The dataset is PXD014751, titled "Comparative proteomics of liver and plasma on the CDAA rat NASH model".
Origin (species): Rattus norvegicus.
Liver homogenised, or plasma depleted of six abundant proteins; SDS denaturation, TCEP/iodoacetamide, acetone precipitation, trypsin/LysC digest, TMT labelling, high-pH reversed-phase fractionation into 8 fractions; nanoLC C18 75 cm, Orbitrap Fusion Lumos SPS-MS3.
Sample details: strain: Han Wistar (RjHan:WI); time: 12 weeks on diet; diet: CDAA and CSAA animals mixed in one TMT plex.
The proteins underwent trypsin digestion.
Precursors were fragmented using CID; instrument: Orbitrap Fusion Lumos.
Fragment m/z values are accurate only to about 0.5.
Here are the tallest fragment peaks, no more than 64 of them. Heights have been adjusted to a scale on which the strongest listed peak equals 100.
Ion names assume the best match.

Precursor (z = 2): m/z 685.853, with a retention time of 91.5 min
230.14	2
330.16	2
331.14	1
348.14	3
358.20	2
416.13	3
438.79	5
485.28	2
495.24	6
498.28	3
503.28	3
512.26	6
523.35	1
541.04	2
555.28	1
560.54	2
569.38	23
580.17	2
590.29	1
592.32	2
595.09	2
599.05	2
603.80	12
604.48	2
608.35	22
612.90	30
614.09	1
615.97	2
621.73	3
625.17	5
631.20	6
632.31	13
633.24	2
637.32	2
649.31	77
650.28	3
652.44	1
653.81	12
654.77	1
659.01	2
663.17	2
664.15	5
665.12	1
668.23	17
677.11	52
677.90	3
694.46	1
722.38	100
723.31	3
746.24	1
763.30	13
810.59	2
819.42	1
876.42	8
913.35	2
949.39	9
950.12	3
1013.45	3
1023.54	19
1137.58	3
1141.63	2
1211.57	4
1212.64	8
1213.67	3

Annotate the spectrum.
y(3)+	348.14
b(1)+	358.20
y(9)-H2O++	498.28
b(7)++	512.26
b(8)++	569.38
b(9)-H2O++	603.80
b(3)+	608.35
b(9)++	612.90
y(6)-H2O+	631.20
y(6)-NH3+	632.31
y(6)-NH3+ isotope	633.24
y(6)+	649.31
y(6)+ isotope	650.28
prec-H2O++	677.11
b(4)+	722.38
b(4)+ isotope	723.31
y(7)+	763.30
b(5)+	819.42
y(9)+	1013.45
b(7)+	1023.54
b(8)+	1137.58

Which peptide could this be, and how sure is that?
(+229.16)-QHLNPGFNSQ
Probability: 99%
Other candidates: none found

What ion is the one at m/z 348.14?
m/z 348.14, ion y(3)+, the last 3 residues (NSQ), charge 1+.

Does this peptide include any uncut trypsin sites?
Count: 0.

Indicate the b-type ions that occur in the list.
b1, b3, b4, b5, b7, b8 and b9.

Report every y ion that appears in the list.
y3, y6, y7 and y9.